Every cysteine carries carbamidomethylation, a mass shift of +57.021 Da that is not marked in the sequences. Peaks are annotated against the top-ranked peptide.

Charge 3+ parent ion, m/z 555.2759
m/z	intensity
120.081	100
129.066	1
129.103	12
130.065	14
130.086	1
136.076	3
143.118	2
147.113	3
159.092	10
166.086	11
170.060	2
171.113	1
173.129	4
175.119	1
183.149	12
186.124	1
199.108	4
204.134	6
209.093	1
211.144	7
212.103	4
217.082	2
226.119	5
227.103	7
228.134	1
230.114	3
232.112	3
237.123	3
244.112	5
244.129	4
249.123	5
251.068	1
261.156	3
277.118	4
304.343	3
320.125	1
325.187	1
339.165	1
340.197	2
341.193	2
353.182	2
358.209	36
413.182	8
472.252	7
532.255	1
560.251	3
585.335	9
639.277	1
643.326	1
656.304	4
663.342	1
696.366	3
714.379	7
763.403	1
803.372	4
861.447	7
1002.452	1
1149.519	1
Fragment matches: y1 147.113; y2 204.134; y3 261.156; y4 358.209; y5 472.252; y6 585.335; y7 714.379; y8 861.447; b2 244.129; b5 656.304; b6 803.372; y1-H2O 129.103; y1-NH3 130.086; y2-H2O 186.124; y4-H2O 340.197; y7-H2O 696.366; b2-H2O 226.119; b2-NH3 227.103; b5-NH3 639.277; internal NP 212.103; internal LN 228.134; internal FE-CO 249.123; internal FE 277.118; internal LNP 325.187; internal PEW 413.182; internal PEWF 560.251; imm. F 120.081; imm. W 159.092
First choice: DKPEWFFELNPGGK [near certain, 99%]
Modified residues: none
Elemental formula: C79H110N18O22
Precursor mass error: +1.0 ppm
Bond coverage: 10 of 13
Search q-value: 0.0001
Precursor neutral mass: 1662.806 Da

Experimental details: Proteins were subjected to digestion with trypsin. Which instrument? Q Exactive.